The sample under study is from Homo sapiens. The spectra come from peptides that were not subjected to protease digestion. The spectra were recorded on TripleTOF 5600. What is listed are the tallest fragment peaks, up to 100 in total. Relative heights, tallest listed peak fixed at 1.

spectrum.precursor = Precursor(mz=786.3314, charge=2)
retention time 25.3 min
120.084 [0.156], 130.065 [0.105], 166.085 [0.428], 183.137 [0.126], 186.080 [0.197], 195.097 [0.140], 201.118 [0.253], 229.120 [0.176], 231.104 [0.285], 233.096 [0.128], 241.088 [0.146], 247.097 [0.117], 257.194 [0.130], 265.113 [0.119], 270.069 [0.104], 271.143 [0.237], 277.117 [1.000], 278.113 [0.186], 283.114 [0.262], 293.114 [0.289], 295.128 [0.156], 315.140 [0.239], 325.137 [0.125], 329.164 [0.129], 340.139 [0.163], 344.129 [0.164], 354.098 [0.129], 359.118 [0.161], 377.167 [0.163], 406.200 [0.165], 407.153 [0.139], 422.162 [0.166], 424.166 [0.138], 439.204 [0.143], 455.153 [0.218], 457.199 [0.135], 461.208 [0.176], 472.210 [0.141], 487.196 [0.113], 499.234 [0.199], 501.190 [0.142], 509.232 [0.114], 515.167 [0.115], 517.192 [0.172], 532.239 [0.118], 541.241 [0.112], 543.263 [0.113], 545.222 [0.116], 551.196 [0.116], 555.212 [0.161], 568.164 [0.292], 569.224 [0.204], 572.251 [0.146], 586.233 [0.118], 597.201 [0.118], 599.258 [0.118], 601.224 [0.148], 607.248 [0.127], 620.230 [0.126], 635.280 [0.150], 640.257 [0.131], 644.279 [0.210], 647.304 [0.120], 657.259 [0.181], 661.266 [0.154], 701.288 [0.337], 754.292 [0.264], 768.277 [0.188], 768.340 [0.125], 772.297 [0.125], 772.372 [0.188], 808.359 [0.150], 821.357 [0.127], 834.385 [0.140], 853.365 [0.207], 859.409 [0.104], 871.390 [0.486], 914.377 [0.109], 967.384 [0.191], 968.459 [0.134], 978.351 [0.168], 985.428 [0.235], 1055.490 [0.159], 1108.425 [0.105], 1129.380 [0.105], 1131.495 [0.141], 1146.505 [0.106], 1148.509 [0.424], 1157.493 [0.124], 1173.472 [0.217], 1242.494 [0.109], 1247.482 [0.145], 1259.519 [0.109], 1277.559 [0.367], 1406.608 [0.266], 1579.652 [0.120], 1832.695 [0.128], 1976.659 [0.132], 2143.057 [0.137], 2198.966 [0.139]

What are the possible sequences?
  ADIDGDGQVNYEEF (confidence 0.99)

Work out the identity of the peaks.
{"166.09": "y_1", "295.13": "y_2", "424.17": "y_3", "701.29": "y_5", "1157.49": "y_10", "472.21": "b_5", "644.28": "b_7", "772.30": "b_8", "871.39": "b_9", "985.43": "b_10", "1148.51": "b_11", "1277.56": "b_12", "1406.61": "b_13", "277.12": "y_2-18", "569.22": "b_6-18", "754.29": "b_8-18", "853.37": "b_9-18", "967.38": "b_10-18", "1131.50": "b_11-17", "1259.52": "b_12-18", "422.16": "internal YEE", "120.08": "immonium F"}

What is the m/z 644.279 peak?
Peak m/z 644.279 -> b_7: the first 7 residues (ADIDGDG), charge 1+.

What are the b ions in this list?
b5, b7, b8, b9, b10, b11, b12 and b13.